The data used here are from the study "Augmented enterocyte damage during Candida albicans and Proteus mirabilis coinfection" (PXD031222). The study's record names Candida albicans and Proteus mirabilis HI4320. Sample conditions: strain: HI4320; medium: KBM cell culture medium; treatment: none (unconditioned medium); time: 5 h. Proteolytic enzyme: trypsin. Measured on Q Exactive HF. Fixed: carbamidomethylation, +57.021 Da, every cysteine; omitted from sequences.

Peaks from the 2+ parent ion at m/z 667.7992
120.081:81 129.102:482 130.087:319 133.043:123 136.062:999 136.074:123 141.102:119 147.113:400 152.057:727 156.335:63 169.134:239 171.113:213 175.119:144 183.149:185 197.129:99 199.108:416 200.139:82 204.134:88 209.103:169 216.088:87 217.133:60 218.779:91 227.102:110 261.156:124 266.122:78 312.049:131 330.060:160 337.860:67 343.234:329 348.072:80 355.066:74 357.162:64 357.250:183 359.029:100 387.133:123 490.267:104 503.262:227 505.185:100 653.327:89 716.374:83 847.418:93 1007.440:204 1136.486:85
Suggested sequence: TPECMNVCPVK
Confidence in the match: very high
Calculated mass: 1333.5829 Da
Error: +0.7 ppm
Matched intensity: 40%
Cleavages seen: 7 of 10
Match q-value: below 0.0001
Species: Proteus mirabilis
Observed mass: 1333.584 Da
Residues whose order the peaks leave open: T1-P2, N6-V7, P9-V10
Fragment annotation:
  129.102 y1-H2O
  199.108 b2
  147.113 y1
  343.234 y3
  130.087 y1-NH3
  503.262 y4
  171.113 a2
  1007.440 y8
  133.043 imm C(cam)
  387.133 int PEC
  505.185 int CMNV
  847.418 y7
  1136.486 y9
  716.374 y6